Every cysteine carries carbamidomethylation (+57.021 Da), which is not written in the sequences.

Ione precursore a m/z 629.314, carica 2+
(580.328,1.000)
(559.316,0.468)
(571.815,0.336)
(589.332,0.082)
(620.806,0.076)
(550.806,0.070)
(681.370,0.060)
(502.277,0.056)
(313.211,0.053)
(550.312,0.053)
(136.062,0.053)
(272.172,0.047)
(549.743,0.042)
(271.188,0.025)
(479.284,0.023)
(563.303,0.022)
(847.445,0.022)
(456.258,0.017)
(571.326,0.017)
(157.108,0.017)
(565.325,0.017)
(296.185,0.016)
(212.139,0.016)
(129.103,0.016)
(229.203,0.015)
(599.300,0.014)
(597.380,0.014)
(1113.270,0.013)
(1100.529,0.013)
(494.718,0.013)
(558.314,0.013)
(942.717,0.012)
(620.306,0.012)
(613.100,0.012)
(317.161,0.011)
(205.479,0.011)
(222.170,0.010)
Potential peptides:
  RRPS(ph)PQPSPR [secure]
Chemical formula: C49H85N20O17P
Theoretical neutral mass: 1256.6139 Da
Cleavages seen: 4 of 9
Species: Homo sapiens
Precursor neutral mass: 1256.613 Da
Order taken from the database: P3-S4, P5-Q6, P7-S8, P9-R10
Peak labels: {"157.108": "y1-H2O+", "272.172": "y2+", "296.185": "b2-NH3+", "313.211": "b2+", "456.258": "y4+", "479.284": "b4-H3PO4+", "502.277": "y9-H3PO4++", "580.328": "precursor-H3PO4++", "620.306": "precursor-H2O++", "620.806": "precursor-NH3++", "681.370": "y6+", "847.445": "y8-H3PO4+"}

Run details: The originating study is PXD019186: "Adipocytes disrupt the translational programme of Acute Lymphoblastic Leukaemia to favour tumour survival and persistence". The biological material was derived from Homo sapiens. Recorded for this sample: strain: Nalm-6; material: leukaemia cells isolated from co-culture; health: acute lymphoblastic leukaemia; medium: RPMI 1640 with 10% FBS; extract: phosphopeptides (TiO2 enrichment). Peptides were produced with trypsin as the protease. The instrument in this experiment was Q Exactive; ions were fragmented by HCD.